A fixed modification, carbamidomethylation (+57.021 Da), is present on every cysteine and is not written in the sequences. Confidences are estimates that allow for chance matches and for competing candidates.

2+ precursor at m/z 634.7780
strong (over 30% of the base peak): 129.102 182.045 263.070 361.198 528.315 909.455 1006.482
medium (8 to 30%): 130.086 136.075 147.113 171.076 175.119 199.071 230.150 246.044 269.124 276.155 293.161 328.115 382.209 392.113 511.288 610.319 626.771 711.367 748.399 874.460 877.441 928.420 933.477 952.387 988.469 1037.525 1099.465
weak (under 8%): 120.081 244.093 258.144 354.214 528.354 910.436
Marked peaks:
- y1 +K, 147.113
- y5, 528.315
- y7 +GY, 748.399
- y8 +E, 877.441
- y9 +E, 1006.482
- b2 +DM[Oxidation], 263.070
- b3 +E, 392.113
- y1-H2O, 129.102
- y1-NH3, 130.086
- y5-NH3, 511.288
- y9-H2O, 988.469
- b2-CH4SO, 199.071
- b3-CH4SO, 328.115
- int PGN, 269.124
- int PGNL, 382.209
- imm Y, 136.075
Ranked matches:
* DM[Oxidation]EEGYPGNLK	0.99
Monoisotopic mass: 1267.5391 Da; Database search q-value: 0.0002; Precursor neutral mass: 1267.541 Da; Stretches of unproven order: D1-M2, G5-Y6, P7-L10

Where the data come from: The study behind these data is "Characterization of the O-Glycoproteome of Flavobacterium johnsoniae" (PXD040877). Source organism: Flavobacterium johnsoniae UW101. Peptides were generated by digestion with trypsin. The instrument used was Orbitrap Fusion Lumos.